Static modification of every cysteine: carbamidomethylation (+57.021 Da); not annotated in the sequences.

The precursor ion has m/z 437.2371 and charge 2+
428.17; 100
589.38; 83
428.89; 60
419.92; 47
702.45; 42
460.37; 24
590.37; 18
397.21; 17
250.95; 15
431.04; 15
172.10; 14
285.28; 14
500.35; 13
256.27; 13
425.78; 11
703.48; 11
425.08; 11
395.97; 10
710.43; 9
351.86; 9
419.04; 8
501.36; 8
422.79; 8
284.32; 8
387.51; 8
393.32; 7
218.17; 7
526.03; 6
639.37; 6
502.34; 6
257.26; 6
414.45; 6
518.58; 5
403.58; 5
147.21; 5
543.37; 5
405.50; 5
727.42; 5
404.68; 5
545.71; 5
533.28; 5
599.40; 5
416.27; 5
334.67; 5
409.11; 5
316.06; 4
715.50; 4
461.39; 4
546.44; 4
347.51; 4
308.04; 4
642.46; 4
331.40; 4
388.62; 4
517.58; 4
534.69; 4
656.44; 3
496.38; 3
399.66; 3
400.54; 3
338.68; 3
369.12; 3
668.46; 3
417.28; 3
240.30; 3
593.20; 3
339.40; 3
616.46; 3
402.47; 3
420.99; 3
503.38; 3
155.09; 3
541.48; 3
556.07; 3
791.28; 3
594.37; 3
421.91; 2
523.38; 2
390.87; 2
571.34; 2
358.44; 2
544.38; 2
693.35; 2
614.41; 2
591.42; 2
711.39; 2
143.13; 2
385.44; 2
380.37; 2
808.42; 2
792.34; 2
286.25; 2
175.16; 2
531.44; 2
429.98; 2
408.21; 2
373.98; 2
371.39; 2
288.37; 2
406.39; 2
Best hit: GNLEEIAK
ID confidence: 0.99
Next best: none close
Modifications: none
Molecular formula: C37H64N10O14
Calculated monoisotopic mass: 872.4603 Da
Intensity explained: 46%
Bond coverage: 6 of 7
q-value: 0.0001
Explained peaks: 147.21 (y1); 155.09 (b2-17); 172.10 (b2); 218.17 (y2); 285.28 (b3); 351.86 (y6^2); 397.21 (b4-17); 428.17 (precursor-18^2); 460.37 (y4); 461.39 (y4 M+1); 543.37 (b5); 544.38 (b5 M+1); 571.34 (y5-18); 589.38 (y5); 590.37 (y5 M+1); 639.37 (b6-17); 656.44 (b6); 702.45 (y6); 703.48 (y6 M+1); 710.43 (b7-17); 711.39 (b7-17 M+1); 727.42 (b7)

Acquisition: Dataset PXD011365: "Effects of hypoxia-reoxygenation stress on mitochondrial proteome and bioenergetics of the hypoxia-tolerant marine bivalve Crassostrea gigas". The sample was obtained from Magallana gigas. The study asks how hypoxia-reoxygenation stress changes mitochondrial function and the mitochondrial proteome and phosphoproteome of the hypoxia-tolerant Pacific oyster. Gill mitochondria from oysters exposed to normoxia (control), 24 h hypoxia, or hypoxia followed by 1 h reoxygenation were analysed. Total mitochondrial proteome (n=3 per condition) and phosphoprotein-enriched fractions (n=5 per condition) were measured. Recorded for this sample: material: gill mitochondria; extract: phosphoprotein-enriched mitochondrial proteins. The protease used was trypsin. Fragments were measured at unit resolution, so match them within 0.5 m/z.